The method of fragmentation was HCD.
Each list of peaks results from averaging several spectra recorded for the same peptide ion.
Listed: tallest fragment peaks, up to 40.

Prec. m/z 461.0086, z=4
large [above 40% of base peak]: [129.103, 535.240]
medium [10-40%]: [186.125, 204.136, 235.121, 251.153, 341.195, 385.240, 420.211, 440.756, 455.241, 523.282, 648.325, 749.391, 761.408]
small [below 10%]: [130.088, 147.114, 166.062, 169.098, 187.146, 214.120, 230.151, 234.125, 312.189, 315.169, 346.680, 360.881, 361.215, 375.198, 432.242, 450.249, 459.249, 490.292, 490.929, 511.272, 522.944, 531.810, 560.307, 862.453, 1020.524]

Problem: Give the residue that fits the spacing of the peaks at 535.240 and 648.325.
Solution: The spacing comes out at 113.085. That corresponds to leucine or isoleucine (L/I), residue mass 113.084.

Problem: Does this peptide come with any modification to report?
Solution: No reportable modification.

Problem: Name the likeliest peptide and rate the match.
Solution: GKVKPNQQVTIIDSEGK
Conf.: 0.99
Competing matches: none close

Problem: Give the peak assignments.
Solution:
147.114: y1
204.136: y2
420.211: y4
535.240: y5
648.325: y6
761.408: y7
862.453: y8
186.125: b2
440.756: b8 2+
490.292: b9 2+
360.881: b10 3+
129.103: y1-H2O
130.088: y1-NH3
315.169: y3-H2O
169.098: b2-NH3
432.242: b8-NH3 2+
531.810: b10-H2O 2+
361.215: b10 3+ 13C

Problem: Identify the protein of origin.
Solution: Large ribosomal subunit assembly factor BipA (bipA, P0DTT0), residues 229 to 245.

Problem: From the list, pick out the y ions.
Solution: y1, y2, y4, y5, y6, y7 and y8.